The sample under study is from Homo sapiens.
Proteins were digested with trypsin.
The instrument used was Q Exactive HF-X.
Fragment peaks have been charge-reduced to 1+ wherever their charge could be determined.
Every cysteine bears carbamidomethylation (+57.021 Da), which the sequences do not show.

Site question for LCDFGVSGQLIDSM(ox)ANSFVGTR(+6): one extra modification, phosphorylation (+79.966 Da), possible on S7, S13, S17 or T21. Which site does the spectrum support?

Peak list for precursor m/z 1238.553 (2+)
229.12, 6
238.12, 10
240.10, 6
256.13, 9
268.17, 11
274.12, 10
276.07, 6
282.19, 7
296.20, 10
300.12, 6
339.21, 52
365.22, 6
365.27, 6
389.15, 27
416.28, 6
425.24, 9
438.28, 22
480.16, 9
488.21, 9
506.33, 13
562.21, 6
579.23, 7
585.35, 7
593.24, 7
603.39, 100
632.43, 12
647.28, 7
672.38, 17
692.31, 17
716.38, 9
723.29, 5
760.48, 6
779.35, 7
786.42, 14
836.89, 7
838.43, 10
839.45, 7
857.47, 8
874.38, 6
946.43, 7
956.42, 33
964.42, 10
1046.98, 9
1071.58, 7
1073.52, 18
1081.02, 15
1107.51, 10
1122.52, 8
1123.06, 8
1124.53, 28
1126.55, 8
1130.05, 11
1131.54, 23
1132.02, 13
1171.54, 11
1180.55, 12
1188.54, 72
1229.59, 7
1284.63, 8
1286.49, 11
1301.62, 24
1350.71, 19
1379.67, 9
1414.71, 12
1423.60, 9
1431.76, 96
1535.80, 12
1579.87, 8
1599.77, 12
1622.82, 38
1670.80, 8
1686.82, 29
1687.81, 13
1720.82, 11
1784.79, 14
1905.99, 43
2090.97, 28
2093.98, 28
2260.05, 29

The ions y6 at 672.38, y7 at 786.42 and y8 at 857.47 fit S13 and not S17. A fit to b7 at 779.35 and b9 at 964.42 is obtained with S13 and not with S7. Modification at S13 explains y3 at 339.21, y4 at 438.28 and y6 at 672.38; modification at T21 does not. The site turns out to be S13: LCDFGVSGQLIDS(ph)M(ox)ANSFVGTR(+6).

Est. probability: 99%
Peak identities: b2 at 274.12, y2 at 282.19, y3 at 339.21, b3 at 389.15, y4 at 438.28, internal CDFG at 480.16, y5 at 585.35, b5 at 593.24, y6 at 672.38, b6 at 692.31, b7 at 779.35, y7 at 786.42, y8-H2O at 839.45, y8 at 857.47, b9 at 964.42, y10-H3PO4 at 1073.52, y11-H3PO4 at 1188.54, y12-H3PO4 at 1301.62, y13-H3PO4 at 1414.71, y15-H3PO4 at 1599.77, y16-H3PO4 at 1686.82, y16 at 1784.79